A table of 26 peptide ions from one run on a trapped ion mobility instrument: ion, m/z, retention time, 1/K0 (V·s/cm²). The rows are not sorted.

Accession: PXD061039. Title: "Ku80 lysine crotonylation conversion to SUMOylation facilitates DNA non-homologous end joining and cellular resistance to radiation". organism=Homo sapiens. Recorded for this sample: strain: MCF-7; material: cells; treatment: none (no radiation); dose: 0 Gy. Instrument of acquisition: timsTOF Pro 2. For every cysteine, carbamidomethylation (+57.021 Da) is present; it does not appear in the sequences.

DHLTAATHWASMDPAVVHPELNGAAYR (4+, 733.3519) RT 48.5 min; 1/K0 = 1.023
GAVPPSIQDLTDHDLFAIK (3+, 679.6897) RT 69.3 min; 1/K0 = 0.868
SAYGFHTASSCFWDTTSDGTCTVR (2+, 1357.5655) RT 43.0 min; 1/K0 = 1.309
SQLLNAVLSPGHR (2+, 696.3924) RT 32.5 min; 1/K0 = 1.043
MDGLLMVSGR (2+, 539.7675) RT 38.5 min; 1/K0 = 0.847
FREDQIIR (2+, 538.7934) RT 13.3 min; 1/K0 = 0.888
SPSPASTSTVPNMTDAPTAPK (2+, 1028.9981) RT 28.4 min; 1/K0 = 1.207
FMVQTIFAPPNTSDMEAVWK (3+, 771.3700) RT 79.8 min; 1/K0 = 0.926
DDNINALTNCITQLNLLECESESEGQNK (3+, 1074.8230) RT 79.3 min; 1/K0 = 1.064
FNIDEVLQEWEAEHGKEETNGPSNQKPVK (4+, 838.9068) RT 55.1 min; 1/K0 = 1.011
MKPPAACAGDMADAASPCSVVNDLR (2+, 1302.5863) RT 47.7 min; 1/K0 = 1.331
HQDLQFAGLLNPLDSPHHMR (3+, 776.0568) RT 46.6 min; 1/K0 = 1.037
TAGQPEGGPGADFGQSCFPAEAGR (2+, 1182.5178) RT 35.9 min; 1/K0 = 1.222
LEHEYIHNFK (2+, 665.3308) RT 8.6 min; 1/K0 = 0.998
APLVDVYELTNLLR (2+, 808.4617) RT 83.3 min; 1/K0 = 1.090
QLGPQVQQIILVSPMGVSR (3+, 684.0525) RT 69.1 min; 1/K0 = 0.944
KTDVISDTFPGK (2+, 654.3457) RT 18.9 min; 1/K0 = 0.960
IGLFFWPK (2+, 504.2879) RT 73.3 min; 1/K0 = 0.842
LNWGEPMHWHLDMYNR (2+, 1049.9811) RT 54.9 min; 1/K0 = 1.195
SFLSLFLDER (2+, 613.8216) RT 78.8 min; 1/K0 = 0.950
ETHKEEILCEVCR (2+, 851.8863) RT 13.4 min; 1/K0 = 1.077
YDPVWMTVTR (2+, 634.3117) RT 46.6 min; 1/K0 = 0.903
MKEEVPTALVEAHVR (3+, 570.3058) RT 26.9 min; 1/K0 = 0.869
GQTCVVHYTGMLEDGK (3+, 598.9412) RT 26.1 min; 1/K0 = 0.822
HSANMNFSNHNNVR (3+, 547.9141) RT 5.3 min; 1/K0 = 0.858
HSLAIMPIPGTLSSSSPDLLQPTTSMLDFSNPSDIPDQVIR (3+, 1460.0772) RT 84.0 min; 1/K0 = 1.219